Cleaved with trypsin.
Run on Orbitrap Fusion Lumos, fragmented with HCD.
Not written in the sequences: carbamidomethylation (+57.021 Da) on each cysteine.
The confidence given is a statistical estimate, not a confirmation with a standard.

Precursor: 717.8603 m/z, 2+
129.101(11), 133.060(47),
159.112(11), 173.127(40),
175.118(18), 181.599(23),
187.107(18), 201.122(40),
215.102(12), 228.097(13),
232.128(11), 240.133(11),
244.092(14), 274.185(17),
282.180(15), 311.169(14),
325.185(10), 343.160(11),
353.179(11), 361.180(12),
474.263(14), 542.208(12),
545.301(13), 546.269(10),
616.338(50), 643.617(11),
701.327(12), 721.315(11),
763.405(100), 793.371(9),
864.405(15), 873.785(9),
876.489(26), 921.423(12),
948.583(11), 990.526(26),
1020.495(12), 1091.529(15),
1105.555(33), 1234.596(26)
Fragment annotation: y1 at 175.118; y3 at 361.180; y4 at 474.263; y5 at 545.301; y6 at 616.338; y7 at 763.405; y8 at 876.489; y9 at 990.526; y10 at 1105.555; y11 at 1234.596; b2 at 201.122; b5-NH3 at 542.208; a2 at 173.127; int DNL at 343.160
Sequence: SLEDNLFAALGER - 99%
Formula: C62H99N17O22; Theoretical neutral mass: 1433.7151 Da; Precursor error: -6.3 ppm; Bonds covered: 10 of 12; Order not shown by the fragments: S1-L2, G11-E12